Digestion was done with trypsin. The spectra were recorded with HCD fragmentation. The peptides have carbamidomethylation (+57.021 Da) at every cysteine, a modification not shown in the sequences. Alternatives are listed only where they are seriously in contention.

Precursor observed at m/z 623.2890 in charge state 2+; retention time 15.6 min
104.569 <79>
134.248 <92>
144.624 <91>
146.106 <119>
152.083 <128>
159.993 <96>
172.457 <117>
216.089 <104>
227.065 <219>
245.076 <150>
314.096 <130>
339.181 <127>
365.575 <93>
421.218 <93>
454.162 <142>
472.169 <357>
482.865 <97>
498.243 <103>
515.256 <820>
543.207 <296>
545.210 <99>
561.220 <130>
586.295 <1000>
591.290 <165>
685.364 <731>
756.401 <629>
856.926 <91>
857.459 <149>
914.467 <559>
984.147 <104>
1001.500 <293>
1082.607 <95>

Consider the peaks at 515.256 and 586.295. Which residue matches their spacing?
Difference 71.039, in line with alanine (A) (residue mass 71.037).

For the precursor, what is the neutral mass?
Neutral mass = 2 × (m/z − 1.00728) = 1244.563 Da.

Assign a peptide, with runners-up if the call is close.
[Acetyl]-DSSGTAVAPENR, probability 99%

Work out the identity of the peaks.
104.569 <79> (?)
134.248 <92> (?)
144.624 <91> (?)
146.106 <119> (?)
152.083 <128> (?)
159.993 <96> (?)
172.457 <117> (?)
216.089 <104> (?)
227.065 <219> (b2-H2O)
245.076 <150> (b2)
314.096 <130> (b3-H2O)
339.181 <127> (?)
365.575 <93> (?)
421.218 <93> (?)
454.162 <142> (?)
472.169 <357> (b5-H2O)
482.865 <97> (?)
498.243 <103> (?)
515.256 <820> (y4)
543.207 <296> (b6-H2O)
545.210 <99> (?)
561.220 <130> (b6)
586.295 <1000> (y5)
591.290 <165> (?)
685.364 <731> (y6)
756.401 <629> (y7)
856.926 <91> (?)
857.459 <149> (y8)
914.467 <559> (y9)
984.147 <104> (?)
1001.500 <293> (y10)
1082.607 <95> (?)

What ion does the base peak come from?
The ion y5 gives the peak at m/z 586.295; it corresponds to the last 5 residues (APENR), charge 1+.

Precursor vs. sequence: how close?
Calc. m/z 623.2889, error +0.1 ppm.